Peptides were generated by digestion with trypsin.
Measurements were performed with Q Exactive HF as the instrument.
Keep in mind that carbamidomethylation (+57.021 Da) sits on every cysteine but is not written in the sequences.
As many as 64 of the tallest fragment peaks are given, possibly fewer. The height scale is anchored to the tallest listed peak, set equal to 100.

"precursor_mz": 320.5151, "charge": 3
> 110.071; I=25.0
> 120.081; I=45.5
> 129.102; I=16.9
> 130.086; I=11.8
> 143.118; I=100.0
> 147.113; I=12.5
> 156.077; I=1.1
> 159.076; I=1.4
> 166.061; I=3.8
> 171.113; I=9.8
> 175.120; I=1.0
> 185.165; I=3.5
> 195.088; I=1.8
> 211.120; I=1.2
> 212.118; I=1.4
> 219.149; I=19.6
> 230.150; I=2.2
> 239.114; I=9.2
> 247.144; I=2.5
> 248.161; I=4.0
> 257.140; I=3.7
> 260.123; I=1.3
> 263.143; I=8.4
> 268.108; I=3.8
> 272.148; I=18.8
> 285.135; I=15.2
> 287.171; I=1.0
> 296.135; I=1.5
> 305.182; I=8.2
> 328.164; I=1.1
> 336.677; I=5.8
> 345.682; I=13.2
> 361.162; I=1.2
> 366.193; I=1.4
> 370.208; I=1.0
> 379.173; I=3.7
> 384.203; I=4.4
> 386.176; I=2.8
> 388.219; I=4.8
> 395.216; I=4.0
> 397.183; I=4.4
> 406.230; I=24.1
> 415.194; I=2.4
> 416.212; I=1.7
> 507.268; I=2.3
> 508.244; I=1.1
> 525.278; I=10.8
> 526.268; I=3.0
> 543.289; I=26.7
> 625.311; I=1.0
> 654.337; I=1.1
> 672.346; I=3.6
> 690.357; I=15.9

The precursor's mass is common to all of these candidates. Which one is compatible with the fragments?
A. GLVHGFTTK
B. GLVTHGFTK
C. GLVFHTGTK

C
The matched b and y ions number 6 for A, 6 for B and 10 for C.

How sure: confident, 99%
Marked peaks:
143.118,a2
120.081,imm(F)
543.289,y5
110.071,imm(H)
406.230,y4
219.149,int VF-CO
272.148,y5^2+
129.102,y1-H2O
690.357,y6
285.135,int FH
345.682,y6^2+
147.113,y1
130.086,y1-NH3
525.278,y5-H2O
171.113,b2
239.114,int HT
263.143,y5-H2O^2+
305.182,y3
336.677,y6-H2O^2+
388.219,y4-H2O
397.183,int HTGT
384.203,int VFH
395.216,y7^2+
248.161,y2
257.140,int FH-CO
672.346,y6-H2O
247.144,int VF
230.150,y2-H2O
296.135,int HTG
159.076,int TG
260.123,int TGT
211.120,int HT-CO
287.171,y3-H2O